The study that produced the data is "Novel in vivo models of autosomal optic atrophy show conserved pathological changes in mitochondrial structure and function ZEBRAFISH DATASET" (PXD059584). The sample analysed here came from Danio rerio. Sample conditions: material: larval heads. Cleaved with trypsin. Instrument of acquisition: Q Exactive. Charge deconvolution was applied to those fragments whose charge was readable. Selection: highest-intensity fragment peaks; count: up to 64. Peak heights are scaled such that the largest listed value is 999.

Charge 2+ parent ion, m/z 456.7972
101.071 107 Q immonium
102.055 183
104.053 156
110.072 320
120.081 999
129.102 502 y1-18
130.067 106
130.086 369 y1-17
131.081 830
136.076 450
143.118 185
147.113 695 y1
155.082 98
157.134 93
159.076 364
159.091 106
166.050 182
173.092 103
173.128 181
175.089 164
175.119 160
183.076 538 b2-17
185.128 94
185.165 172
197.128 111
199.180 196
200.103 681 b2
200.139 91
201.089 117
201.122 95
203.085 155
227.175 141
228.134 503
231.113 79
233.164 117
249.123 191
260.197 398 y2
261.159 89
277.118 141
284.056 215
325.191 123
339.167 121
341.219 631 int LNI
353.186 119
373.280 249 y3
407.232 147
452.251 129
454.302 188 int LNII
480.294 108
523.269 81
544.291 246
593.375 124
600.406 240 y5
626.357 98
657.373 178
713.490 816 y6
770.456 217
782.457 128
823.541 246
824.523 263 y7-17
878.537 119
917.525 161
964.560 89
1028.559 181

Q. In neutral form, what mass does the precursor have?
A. 911.580 Da, from (m/z − 1.00728) × 2.

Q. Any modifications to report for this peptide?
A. Modifications to report: none.

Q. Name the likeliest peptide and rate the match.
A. AQLNIILK
Chance of being right: 99%
Alternatives: none